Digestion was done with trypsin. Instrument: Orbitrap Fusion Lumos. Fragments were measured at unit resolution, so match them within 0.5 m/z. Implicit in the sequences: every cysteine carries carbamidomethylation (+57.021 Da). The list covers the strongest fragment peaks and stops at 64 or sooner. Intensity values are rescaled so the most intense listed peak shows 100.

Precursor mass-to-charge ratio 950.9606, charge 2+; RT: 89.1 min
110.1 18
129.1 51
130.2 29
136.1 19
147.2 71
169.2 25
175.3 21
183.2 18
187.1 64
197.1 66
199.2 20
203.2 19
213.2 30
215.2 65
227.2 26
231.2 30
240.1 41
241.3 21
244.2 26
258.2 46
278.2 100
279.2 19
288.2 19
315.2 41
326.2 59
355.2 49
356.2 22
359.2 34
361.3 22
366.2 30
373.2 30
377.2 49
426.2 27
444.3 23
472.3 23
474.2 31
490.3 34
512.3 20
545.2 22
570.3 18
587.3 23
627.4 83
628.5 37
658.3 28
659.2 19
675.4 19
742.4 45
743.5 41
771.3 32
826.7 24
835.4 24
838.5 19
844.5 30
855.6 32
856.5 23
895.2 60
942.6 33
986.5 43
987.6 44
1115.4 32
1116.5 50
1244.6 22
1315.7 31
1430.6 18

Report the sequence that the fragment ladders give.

The 2+ precursor at m/z 950.9606 corresponds to a neutral mass of 1899.907 Da.

y series, C-terminal residue first, counted from water plus a proton (19.018):
y1 147.2: +128.2 = K/Q
y2 278.2: +131.0 = M
y3 377.2: +99.0 = V
y4 490.3: +113.1 = L/I
y5 627.4: +137.1 = H
y6 742.4: +115.0 = D
y7 855.6: +113.2 = L/I
y8 986.5: +130.9 = M
y9 1115.4: +128.9 = E
Final y -> MH+: 785.5 = a stretch of undetermined residues

b series (read from the N-terminus; start 1.007, a proton):
b2 215.2: +214.2 = possibly D + V, or L/I + T
b4 472.3: +257.1 = possibly A + W, or C(+57.02) + P, or E + K/Q, or R + T
b5 587.3: +115.0 = D
b6 658.3: +71.0 = A

Across the two ladders, b 658.3 to the complement of y 1115.4: 128.2 = K/Q

These steps get as far as [gap 214.2][gap 257.1]DA(K/Q)EMLDHLVM(K/Q), leaving the gaps open. L stands for leucine or isoleucine, which have the same mass.

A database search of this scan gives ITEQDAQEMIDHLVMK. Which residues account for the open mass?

Gap 214.2 -> IT (214.132)
Gap 257.1 -> EQ (257.101)
Calculated mass 1899.907 Da; observed 1899.907 Da.

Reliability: 99%
Peak annotations: y1 = 147.2; y2 = 278.2; y3 = 377.2; y4 = 490.3; y5 = 627.4; y6 = 742.4; y7 = 855.6; y8 = 986.5; y9 = 1115.4; b2 = 215.2; b4 = 472.3; b5 = 587.3; b6 = 658.3; y1-H2O = 129.1; y3-H2O = 359.2; y7-NH3 = 838.5; b2-H2O = 197.1; b3-H2O = 326.2; b5-NH3 = 570.3; a2 = 187.1; a4 = 444.3; imm(H) = 110.1; y5 13C = 628.5